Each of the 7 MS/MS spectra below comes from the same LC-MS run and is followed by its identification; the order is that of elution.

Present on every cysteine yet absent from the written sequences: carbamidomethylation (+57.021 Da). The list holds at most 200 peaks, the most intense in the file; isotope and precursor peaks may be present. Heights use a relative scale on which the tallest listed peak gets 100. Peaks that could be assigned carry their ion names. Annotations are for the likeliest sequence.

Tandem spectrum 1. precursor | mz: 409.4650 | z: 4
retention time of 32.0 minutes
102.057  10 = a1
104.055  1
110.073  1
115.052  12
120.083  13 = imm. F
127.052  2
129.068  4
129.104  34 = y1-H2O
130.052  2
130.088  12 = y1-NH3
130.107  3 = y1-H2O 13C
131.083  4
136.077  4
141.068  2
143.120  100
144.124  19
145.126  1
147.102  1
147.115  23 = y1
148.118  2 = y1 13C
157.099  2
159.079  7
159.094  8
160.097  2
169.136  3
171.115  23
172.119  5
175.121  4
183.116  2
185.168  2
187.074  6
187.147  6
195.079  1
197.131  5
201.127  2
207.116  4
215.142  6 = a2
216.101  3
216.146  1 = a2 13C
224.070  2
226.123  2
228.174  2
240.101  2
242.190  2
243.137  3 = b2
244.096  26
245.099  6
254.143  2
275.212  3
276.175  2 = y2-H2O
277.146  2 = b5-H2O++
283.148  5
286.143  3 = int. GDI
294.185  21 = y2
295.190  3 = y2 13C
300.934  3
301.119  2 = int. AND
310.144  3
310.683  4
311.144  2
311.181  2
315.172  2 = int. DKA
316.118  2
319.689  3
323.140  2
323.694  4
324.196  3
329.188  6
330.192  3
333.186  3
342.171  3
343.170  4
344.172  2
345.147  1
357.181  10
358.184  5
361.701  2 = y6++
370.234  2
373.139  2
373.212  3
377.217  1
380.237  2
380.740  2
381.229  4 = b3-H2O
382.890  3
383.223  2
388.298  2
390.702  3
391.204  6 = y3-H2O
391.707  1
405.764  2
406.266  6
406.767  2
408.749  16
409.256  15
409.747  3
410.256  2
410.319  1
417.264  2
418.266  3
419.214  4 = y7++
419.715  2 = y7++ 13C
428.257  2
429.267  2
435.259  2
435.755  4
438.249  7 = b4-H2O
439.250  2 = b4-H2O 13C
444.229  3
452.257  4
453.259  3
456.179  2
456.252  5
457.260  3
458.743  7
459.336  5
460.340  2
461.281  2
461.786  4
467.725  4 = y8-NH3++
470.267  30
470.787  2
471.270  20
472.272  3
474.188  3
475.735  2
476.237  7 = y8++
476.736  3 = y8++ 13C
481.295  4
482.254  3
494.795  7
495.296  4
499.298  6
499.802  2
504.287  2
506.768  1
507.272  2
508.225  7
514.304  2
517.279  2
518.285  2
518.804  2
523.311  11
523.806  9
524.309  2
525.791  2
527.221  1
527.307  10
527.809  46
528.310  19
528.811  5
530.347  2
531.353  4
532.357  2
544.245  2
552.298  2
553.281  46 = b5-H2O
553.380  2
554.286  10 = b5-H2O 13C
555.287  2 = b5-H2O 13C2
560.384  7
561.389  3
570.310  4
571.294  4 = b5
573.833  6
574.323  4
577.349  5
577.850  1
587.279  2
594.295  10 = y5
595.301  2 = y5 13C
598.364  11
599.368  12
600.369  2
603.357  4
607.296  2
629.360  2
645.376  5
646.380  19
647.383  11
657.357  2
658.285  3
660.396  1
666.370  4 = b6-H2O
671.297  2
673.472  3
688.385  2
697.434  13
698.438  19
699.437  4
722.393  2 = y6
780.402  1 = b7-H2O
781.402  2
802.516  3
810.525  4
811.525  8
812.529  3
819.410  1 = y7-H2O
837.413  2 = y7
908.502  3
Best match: ELRGDINDKANDFK (confident)
PTMs: none; Chemical formula: C69H111N21O25; Theoretical neutral mass: 1633.8060 Da; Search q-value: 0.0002
Probably mixed in: AVGGEIVKPPEK (3+), giving 171.115 b2, 373.212 y3, 470.267 y4, 598.364 y5, 697.434 y6

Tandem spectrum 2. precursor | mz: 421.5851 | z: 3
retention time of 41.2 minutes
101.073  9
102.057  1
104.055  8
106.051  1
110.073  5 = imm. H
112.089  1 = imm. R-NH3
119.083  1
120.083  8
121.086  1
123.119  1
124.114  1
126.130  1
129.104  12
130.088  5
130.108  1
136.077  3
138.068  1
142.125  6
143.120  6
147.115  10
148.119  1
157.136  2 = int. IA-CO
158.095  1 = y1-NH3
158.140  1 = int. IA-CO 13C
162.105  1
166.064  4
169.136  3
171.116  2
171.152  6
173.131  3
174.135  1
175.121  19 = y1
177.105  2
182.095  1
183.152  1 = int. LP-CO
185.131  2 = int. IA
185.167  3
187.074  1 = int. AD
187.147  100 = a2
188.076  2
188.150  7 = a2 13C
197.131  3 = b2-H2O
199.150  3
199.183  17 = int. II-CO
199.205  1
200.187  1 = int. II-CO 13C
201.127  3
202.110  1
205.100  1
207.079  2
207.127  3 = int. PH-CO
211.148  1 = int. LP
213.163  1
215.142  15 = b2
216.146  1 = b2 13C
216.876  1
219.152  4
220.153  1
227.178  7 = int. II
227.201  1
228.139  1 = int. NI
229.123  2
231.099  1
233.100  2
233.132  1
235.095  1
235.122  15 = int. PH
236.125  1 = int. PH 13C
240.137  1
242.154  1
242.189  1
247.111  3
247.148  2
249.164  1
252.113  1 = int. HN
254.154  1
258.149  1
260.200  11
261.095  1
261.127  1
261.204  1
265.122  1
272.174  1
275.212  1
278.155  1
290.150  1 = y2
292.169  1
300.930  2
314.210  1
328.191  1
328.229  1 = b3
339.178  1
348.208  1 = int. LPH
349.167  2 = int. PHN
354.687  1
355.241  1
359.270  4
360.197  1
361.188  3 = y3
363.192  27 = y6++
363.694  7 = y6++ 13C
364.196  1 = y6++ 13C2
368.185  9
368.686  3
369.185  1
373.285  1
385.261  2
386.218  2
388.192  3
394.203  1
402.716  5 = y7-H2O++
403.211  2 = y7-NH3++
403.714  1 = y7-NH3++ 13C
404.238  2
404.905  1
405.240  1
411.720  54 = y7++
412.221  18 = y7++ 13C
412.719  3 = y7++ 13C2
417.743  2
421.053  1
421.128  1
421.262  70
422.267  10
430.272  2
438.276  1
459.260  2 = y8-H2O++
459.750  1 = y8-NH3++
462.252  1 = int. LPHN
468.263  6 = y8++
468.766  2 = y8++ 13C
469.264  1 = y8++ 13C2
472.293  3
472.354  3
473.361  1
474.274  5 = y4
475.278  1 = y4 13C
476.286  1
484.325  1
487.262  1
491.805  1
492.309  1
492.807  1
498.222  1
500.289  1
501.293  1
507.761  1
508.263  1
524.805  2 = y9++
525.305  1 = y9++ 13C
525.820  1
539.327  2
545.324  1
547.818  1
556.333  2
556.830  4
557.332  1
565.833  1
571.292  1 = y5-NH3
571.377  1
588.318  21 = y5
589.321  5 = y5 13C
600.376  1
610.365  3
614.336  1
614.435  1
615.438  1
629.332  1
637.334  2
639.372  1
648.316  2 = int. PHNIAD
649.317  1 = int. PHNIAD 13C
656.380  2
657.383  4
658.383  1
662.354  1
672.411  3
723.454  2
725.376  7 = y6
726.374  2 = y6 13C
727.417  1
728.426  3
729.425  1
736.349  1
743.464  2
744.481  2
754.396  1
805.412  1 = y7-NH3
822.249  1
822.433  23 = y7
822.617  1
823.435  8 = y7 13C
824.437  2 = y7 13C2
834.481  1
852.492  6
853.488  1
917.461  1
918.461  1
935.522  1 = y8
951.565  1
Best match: TIILPHNIADR (confident)
PTMs: none; Chemical formula: C56H95N17O16; Theoretical neutral mass: 1261.7143 Da; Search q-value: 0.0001
Probably mixed in: TIVVEIATYKK (3+), giving 147.115 y1, 275.212 y2, 314.210 b3, 438.276 y3, 539.327 y4, 610.365 y5, 723.454 y6, 852.492 y7, 951.565 y8

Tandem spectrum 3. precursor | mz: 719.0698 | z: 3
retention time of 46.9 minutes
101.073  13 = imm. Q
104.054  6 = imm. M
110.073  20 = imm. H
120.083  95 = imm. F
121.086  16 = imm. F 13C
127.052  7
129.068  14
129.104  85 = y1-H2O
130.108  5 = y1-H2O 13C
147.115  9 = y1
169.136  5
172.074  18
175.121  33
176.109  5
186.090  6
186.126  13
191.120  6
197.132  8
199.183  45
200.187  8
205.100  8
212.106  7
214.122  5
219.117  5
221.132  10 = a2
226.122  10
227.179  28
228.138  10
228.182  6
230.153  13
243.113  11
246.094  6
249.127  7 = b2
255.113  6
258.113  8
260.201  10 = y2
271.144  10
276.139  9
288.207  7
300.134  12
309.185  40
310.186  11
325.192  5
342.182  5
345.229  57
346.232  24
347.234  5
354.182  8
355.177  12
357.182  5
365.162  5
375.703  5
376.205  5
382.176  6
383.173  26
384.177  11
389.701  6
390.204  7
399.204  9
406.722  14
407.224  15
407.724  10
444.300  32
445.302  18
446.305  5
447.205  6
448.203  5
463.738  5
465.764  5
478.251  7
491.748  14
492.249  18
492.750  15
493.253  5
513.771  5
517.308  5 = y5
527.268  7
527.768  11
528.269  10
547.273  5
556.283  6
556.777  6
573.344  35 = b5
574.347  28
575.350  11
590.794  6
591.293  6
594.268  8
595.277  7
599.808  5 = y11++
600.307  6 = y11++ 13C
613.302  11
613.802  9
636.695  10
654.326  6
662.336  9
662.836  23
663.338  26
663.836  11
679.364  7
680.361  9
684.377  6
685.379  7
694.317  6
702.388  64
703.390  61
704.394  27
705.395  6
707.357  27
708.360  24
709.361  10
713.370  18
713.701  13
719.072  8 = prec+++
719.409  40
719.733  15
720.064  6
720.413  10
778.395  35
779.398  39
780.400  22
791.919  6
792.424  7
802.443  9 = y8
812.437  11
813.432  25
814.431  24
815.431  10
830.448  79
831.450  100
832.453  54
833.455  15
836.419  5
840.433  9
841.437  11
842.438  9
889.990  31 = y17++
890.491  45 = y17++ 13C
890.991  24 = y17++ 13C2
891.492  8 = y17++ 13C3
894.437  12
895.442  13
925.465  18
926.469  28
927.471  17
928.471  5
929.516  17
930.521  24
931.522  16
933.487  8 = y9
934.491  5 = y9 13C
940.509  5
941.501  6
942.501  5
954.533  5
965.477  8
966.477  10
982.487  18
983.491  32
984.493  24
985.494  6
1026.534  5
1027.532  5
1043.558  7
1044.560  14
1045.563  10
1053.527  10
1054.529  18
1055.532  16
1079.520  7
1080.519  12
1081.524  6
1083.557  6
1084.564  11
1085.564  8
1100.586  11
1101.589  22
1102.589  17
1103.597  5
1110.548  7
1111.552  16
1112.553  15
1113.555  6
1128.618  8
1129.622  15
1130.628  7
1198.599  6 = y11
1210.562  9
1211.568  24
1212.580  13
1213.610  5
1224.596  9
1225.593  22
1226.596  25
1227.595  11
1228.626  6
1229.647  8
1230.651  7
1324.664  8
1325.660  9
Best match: FTKPVIASLHQMGVEGAELK (probable)
PTMs: none; Chemical formula: C97H159N25O28S; Theoretical neutral mass: 2154.1507 Da; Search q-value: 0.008
Probably mixed in: LIMNASIEMEGTK (2+), giving 227.179 b2, 694.317 y6, 894.437 y8, 965.477 y9, 1079.520 y10, 1210.562 y11

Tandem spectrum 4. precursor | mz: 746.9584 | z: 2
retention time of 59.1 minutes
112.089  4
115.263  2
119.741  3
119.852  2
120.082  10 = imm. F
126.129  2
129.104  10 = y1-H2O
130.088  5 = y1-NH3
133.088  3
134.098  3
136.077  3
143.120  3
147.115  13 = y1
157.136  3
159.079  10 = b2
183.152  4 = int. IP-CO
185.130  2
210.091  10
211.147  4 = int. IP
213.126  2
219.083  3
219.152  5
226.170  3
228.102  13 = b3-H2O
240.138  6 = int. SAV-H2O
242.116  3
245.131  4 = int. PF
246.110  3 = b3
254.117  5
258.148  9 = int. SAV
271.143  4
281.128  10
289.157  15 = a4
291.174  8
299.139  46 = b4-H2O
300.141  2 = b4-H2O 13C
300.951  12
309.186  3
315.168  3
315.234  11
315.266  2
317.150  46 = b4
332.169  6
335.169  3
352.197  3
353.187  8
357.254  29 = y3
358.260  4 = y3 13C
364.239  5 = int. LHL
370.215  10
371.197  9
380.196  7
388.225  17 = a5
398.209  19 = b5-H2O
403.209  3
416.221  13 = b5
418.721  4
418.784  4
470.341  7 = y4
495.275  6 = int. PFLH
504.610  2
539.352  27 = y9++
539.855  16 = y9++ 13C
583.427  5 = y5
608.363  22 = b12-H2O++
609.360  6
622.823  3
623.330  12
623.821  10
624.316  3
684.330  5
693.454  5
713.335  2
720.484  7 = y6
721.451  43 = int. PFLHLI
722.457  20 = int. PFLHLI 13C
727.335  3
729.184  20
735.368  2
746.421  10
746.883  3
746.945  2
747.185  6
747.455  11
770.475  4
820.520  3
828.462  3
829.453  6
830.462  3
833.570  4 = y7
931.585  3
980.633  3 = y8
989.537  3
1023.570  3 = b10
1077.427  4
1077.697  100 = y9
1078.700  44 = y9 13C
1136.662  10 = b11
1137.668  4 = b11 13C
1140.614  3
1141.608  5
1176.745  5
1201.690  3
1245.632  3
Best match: GTSAVPFLHLIPIK (confident)
PTMs: none; Chemical formula: C72H117N17O17; Theoretical neutral mass: 1491.8813 Da; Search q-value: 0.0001

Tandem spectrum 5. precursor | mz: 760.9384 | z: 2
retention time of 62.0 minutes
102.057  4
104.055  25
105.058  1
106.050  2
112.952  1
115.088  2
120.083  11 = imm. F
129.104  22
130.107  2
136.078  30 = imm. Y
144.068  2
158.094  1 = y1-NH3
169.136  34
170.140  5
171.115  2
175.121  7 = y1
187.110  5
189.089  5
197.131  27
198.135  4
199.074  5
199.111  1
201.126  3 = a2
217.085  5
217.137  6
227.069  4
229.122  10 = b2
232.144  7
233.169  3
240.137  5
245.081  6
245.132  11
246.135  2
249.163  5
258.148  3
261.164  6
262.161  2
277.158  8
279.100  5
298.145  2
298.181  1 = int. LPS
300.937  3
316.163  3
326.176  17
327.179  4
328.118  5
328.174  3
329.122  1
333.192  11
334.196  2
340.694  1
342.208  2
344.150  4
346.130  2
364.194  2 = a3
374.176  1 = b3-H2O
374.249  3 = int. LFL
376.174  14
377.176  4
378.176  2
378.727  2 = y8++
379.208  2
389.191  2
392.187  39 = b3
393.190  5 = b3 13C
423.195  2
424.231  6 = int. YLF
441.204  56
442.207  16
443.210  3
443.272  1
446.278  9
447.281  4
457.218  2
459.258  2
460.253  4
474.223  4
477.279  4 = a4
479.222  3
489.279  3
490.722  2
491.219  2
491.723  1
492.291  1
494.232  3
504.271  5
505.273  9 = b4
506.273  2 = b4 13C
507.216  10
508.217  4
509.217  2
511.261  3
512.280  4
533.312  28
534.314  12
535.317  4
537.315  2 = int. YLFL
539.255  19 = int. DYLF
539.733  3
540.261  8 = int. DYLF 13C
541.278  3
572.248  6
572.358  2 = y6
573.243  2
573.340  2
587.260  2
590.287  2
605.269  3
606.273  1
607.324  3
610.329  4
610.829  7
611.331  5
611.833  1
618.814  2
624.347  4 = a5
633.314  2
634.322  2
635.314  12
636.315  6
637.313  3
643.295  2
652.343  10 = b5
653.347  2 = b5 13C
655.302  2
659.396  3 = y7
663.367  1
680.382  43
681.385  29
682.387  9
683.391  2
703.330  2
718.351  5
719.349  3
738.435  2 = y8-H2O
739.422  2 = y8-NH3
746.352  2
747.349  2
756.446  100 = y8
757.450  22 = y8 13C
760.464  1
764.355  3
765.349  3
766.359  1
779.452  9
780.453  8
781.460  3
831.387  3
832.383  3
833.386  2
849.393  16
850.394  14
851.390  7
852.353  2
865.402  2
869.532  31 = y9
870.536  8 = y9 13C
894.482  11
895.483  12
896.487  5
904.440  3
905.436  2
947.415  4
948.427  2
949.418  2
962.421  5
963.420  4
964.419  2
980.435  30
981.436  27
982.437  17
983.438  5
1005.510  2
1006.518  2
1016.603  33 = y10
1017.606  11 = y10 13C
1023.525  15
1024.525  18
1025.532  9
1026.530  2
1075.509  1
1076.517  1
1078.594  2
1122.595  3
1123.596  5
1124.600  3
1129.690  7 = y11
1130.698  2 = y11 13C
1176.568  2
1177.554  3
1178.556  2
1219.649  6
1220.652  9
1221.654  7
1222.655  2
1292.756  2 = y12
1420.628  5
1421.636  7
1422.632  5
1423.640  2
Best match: IDYLFLPSGGLGLR (confident)
PTMs: none; Chemical formula: C72H113N17O19; Theoretical neutral mass: 1519.8399 Da; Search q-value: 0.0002

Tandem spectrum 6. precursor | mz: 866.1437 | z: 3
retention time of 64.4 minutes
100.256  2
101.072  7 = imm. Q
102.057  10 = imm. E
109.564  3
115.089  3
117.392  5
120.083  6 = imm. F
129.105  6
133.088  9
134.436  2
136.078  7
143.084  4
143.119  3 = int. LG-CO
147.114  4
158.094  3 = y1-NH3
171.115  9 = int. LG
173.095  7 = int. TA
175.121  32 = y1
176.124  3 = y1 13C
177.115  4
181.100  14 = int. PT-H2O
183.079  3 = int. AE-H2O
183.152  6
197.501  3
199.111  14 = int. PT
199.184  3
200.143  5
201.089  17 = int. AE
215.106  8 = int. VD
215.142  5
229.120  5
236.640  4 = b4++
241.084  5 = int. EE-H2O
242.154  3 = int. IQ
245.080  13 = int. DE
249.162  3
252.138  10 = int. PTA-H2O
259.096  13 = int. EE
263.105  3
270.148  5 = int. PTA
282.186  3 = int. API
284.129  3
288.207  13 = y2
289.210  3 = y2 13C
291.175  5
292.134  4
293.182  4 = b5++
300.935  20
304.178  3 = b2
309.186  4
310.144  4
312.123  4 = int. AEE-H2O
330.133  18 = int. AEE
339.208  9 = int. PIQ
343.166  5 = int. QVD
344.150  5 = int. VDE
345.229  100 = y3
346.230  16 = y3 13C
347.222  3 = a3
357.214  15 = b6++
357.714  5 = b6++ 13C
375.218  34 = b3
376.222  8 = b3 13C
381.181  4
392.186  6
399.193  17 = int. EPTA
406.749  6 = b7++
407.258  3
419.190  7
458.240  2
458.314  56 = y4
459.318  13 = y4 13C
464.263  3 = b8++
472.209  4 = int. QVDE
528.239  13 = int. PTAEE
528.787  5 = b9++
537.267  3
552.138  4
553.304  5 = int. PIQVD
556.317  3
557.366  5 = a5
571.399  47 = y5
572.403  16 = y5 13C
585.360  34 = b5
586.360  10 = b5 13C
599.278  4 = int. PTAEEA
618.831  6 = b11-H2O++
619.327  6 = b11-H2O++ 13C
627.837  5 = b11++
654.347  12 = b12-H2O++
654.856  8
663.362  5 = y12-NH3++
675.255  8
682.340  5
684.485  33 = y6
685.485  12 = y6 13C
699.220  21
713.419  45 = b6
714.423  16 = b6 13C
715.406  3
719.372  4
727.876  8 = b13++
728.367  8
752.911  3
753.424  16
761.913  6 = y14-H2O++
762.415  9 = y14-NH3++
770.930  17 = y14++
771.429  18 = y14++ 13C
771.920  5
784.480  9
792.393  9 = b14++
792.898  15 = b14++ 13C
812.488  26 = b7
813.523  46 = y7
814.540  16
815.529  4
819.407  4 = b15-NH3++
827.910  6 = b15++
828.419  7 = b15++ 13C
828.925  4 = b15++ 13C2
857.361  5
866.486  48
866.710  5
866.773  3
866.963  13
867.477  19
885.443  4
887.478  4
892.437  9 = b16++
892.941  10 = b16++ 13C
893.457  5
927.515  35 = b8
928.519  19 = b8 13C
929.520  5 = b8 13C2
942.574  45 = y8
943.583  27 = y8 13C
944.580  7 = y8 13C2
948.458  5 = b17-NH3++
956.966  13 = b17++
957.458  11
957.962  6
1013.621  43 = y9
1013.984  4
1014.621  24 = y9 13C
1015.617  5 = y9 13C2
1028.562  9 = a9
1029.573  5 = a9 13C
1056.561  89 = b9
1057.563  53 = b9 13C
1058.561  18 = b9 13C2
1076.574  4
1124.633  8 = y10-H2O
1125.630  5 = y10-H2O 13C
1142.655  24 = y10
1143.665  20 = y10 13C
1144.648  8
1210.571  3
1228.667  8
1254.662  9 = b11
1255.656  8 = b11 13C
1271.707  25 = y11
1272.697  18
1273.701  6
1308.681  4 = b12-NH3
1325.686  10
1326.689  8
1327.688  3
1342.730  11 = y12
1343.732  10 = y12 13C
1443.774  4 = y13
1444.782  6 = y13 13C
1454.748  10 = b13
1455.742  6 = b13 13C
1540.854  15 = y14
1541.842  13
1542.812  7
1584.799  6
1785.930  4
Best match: RFAPIQVDEPTAEEAEEILLGLR (probable)
PTMs: none; Chemical formula: C115H186N30O38; Theoretical neutral mass: 2595.3544 Da; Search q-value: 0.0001

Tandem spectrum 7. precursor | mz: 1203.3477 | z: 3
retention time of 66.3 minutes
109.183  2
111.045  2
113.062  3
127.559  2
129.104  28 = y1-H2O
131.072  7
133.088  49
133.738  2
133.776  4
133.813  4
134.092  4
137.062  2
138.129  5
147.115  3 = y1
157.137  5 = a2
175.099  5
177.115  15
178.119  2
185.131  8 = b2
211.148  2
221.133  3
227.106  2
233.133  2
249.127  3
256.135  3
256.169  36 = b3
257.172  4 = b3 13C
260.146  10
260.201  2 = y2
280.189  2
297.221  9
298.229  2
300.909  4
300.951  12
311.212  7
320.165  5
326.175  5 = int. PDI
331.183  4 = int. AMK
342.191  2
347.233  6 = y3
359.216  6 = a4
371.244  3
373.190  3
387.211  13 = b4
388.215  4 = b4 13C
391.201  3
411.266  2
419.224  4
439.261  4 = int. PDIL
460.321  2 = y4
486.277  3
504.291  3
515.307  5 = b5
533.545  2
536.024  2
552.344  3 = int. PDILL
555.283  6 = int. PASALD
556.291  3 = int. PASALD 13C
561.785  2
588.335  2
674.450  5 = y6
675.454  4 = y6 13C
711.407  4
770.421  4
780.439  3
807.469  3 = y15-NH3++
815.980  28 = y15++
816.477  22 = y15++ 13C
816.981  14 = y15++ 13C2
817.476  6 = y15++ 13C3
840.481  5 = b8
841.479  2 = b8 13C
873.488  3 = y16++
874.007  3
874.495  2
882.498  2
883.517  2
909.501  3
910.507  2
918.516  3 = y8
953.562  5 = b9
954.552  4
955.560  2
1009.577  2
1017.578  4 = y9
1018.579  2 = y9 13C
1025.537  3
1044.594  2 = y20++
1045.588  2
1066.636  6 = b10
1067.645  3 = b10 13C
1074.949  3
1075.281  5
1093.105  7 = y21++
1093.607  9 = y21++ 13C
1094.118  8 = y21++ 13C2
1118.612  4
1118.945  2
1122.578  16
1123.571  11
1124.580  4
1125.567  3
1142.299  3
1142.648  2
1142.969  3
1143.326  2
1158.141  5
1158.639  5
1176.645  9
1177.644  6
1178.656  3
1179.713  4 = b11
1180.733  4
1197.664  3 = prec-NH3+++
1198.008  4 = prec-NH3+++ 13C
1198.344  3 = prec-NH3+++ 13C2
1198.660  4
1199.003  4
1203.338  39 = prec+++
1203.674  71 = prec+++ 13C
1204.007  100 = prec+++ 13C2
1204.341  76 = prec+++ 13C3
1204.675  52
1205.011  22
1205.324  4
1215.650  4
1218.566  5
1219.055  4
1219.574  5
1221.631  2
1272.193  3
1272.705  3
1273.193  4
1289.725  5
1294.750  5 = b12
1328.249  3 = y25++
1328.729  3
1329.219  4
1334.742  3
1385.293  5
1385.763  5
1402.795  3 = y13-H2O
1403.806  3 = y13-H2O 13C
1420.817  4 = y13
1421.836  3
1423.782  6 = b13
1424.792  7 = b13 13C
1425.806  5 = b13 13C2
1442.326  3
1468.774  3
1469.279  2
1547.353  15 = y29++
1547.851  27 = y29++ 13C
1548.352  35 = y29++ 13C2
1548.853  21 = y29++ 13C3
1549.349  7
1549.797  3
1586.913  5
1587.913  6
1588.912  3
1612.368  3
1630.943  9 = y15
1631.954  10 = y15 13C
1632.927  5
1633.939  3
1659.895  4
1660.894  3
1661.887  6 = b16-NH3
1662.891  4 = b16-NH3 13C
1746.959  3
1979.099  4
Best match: AIAMKPDILLLDEPASALDPISTSKVEDTLLSLK (confident)
PTMs: none; Chemical formula: C161H275N37O53S; Theoretical neutral mass: 3606.9682 Da; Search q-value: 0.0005

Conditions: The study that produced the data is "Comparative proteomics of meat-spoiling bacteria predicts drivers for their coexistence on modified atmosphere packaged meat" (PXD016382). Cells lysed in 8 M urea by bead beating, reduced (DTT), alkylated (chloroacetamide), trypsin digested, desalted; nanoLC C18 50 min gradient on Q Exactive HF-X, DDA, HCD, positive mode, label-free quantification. The peptides come from proteins digested with trypsin. Instrument used: Q Exactive HF-X. Fragmentation used: HCD.